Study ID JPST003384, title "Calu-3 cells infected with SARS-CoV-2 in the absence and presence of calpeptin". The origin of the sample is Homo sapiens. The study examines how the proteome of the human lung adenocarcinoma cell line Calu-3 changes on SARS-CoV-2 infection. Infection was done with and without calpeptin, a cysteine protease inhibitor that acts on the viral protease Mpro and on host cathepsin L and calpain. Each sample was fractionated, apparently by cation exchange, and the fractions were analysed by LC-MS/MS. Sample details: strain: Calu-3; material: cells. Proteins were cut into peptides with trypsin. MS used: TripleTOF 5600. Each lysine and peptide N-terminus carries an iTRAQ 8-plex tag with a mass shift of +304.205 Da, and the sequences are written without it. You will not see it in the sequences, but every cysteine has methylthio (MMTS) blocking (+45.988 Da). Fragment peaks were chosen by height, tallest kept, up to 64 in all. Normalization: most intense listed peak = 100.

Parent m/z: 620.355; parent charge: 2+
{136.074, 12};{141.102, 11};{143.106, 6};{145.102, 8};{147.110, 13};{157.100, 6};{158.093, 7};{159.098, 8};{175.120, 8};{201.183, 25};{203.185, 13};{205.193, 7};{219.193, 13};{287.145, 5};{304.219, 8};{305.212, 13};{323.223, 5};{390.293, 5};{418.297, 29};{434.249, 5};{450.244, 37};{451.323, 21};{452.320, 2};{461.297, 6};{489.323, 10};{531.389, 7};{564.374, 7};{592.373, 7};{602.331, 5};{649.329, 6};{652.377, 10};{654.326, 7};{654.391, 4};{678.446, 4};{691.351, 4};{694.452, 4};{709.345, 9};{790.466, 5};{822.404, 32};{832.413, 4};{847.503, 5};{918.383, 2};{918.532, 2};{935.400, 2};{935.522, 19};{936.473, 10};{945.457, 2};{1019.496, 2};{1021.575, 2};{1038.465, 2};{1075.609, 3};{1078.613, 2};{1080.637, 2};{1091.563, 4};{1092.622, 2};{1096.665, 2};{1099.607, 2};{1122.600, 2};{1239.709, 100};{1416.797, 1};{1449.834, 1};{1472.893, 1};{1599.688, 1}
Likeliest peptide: ILGSDGAFR
Assignment confidence: fairly high, 95%
Elemental formula: C48[13C]7H90N15[15N]O16
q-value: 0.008
From protein: Integrin alpha-2 (ITGA2, P17301)
Position in protein: 604-612
Order taken from the database: G3-D5
Fragment ions:
158.093 y1-17
175.120 y1
305.212 intact tag
418.297 b1
450.244 y4
531.389 b2
790.466 b5
822.404 y8
847.503 b6
918.532 b7
1239.709 p